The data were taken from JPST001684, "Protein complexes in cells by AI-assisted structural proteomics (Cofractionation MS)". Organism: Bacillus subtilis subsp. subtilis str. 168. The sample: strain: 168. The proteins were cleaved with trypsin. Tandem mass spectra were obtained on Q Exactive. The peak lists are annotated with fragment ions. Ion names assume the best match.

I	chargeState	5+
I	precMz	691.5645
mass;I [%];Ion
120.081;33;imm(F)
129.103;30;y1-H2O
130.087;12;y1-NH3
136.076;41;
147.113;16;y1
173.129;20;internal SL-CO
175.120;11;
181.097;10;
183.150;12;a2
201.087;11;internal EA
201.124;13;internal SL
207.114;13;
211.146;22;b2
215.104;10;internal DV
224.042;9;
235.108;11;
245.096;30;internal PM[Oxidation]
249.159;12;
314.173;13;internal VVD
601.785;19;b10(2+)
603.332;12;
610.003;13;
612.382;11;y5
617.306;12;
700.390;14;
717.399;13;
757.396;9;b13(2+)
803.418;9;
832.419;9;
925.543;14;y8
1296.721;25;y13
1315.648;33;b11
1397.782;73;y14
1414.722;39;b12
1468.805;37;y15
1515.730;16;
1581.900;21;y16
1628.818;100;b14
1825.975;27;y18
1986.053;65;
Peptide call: LPSDVEEREFIVVDPM[Oxidation]LATGGSAVEAIHSLKK
Conf.: fairly high
Competing matches: none found
Chemical formula: C152H249N39O50S
Precursor mass error: -0.0 ppm
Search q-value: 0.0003
Observed mass: 3452.786 Da
Order taken from the database: L1-P2, S3-F10, P15-M16, G20-V24, E25-I27, H28-K31